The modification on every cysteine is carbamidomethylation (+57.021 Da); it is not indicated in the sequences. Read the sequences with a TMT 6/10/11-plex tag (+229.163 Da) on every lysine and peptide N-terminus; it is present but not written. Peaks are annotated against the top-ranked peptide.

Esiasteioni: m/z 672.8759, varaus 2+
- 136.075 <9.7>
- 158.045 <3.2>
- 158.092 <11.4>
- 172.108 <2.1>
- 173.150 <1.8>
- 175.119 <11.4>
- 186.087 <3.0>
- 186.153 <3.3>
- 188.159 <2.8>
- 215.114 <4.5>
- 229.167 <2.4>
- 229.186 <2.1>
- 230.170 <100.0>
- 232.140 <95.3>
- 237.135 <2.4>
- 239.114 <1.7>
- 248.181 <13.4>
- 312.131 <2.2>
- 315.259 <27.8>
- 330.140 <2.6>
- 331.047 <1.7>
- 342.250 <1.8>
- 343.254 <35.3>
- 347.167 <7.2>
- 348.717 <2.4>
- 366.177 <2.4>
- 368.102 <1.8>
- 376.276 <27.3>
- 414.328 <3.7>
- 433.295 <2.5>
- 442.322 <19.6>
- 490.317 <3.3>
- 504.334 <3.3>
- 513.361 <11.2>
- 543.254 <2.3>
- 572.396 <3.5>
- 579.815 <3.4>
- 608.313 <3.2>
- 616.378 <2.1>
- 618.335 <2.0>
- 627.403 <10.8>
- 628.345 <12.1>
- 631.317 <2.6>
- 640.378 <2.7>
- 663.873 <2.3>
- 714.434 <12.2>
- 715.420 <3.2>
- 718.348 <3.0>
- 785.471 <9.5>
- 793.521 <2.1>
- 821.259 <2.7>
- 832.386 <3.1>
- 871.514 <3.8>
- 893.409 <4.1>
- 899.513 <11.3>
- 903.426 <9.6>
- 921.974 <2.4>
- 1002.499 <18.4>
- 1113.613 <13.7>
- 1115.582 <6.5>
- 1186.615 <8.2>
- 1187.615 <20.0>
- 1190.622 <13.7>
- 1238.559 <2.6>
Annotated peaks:
y1 +R	175.12
y2 +G	232.14
y3 +N[+0.9840]	347.17
y6 +ANV	631.32
y7 +S	718.35
y8 +N	832.39
y9 +A	903.43
y10 +V	1002.50
b1 +I	343.25
b2 +V	442.32
b3 +A	513.36
b4 +N	627.40
b5 +S	714.43
b6 +A	785.47
b7 +N	899.51
b9 +VN[+0.9840]	1113.61
y1-NH3	158.09
y2-NH3	215.11
y3-NH3	330.14
y5-NH3	543.25
a1	315.26
a2	414.33
a7	871.51
precursor-H2O++	663.87
internal-AN	186.09
tag ion	230.17
Best candidate: IVANSANVN[+0.9840]GR
Assignment confidence: 0.99
Runners-up: none close
Modified residues: deamidation on N9; Chemical formula: C53[13C]4H98N17[15N]O19; Bonds covered: 10 of 10; From protein: von Willebrand factor A domain-containing protein 8 (VWA8, A3KMH1); Position in protein: 877-887; Organism: Homo sapiens; Observed mass: 1343.737 Da; Order not shown by the fragments: none

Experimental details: Material from Homo sapiens was analysed. Conditions of this sample: material: lung tissue; clinical group: never-smoker lung adenocarcinoma without EGFR or ALK alteration; extract: tryptic peptides, high-pH reversed-phase fraction, global proteome; fraction: 18. The protease here was trypsin. Fragmentation was carried out by HCD, with Q Exactive as the instrument.